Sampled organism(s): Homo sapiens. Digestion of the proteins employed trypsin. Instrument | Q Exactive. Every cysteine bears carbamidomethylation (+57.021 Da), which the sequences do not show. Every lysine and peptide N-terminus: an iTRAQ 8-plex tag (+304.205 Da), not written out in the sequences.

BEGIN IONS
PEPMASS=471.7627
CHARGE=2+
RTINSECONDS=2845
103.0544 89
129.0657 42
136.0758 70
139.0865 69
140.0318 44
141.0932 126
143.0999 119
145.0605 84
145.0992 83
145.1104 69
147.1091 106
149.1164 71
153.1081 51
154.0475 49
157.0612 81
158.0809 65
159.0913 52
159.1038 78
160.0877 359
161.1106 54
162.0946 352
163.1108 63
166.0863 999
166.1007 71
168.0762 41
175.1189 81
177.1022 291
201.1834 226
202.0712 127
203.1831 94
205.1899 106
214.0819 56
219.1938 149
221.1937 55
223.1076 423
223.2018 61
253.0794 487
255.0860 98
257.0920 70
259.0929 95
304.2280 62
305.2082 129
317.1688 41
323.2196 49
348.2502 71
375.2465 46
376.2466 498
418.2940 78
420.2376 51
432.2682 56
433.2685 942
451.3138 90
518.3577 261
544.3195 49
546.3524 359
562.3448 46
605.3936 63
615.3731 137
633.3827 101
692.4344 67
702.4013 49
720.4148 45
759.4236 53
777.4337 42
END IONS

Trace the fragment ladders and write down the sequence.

The uncharged mass of the precursor at m/z 471.7627 (2+) is 941.511 Da.

b-ion series, N-terminus onward, starting at 1.007 (a proton):
b1 376.2466: +375.2393 = A with the terminal +304.21
b2 433.2685: +57.0219 = G
b3 546.3524: +113.0839 = L/I
b4 633.3827: +87.0303 = S
b5 720.4148: +87.0321 = S
b6 777.4337: +57.0189 = G
Interval from the last b ion to the full peptide (MH+ less H2O): 147.07 = F

The peptide in the match is AGLSSGF, at 941.513 Da by calculation. Note that the steps do not separate L from I.

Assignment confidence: secure
Ion assignments: int. SG (145.0605); y1 (166.0863); y2 (223.1076); cleaved tag (305.2082); a1 (348.2502); b1 (376.2466); b2 (433.2685); a3 (518.3577); b3 (546.3524); b4-H2O (615.3731); b4 (633.3827); b5-H2O (702.4013); b5 (720.4148); b6-H2O (759.4236); b6 (777.4337)